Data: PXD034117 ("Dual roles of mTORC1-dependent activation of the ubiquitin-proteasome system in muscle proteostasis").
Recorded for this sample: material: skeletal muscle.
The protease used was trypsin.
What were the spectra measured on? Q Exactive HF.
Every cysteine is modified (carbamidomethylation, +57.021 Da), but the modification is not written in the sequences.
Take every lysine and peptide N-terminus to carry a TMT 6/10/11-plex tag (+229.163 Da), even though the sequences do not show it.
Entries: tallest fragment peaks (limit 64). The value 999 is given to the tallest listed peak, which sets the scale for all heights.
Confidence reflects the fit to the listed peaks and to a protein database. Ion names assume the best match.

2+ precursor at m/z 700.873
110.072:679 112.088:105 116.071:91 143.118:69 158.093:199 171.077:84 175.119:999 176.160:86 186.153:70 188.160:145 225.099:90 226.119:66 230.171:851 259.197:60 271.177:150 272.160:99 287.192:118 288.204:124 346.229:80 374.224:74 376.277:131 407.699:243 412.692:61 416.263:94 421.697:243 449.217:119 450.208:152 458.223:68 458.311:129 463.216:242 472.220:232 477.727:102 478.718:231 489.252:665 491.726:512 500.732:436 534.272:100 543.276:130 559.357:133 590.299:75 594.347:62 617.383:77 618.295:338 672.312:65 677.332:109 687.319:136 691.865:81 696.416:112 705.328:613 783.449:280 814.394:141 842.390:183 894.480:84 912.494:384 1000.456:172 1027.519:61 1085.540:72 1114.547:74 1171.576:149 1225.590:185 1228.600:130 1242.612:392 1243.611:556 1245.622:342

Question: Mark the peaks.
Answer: 110.072 (imm(H)), 112.088 (imm(R-17)), 158.093 (y1-17), 175.119 (y1), 225.099 (int. SH), 230.171 (whole tag), 259.197 (a1), 271.177 (y2-17), 272.160 (int. TGI), 287.192 (b1), 288.204 (y2), 346.229 (a2), 374.224 (b2), 412.692 (b6-18^2), 421.697 (b6^2), 458.311 (y4), 463.216 (b7-18^2), 472.220 (b7^2), 489.252 (b3), 491.726 (b8-18^2), 500.732 (b8^2), 559.357 (y5), 590.299 (a4), 618.295 (b4), 677.332 (a5), 687.319 (b5-18), 691.865 (p-18^2), 696.416 (y6), 705.328 (b5), 783.449 (y7), 814.394 (a6), 842.390 (b6), 894.480 (y8-18), 912.494 (y8), 1000.456 (b8), 1027.519 (y9), 1114.547 (y10)

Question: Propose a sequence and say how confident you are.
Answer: GSDESHTGILR
Confidence in the match: 0.99

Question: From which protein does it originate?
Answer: Methionine-R-sulfoxide reductase B2, mitochondrial (Msrb2, Q78J03), residues 114 to 124.

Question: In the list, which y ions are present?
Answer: y1, y2, y4, y5, y6, y7, y8, y9 and y10.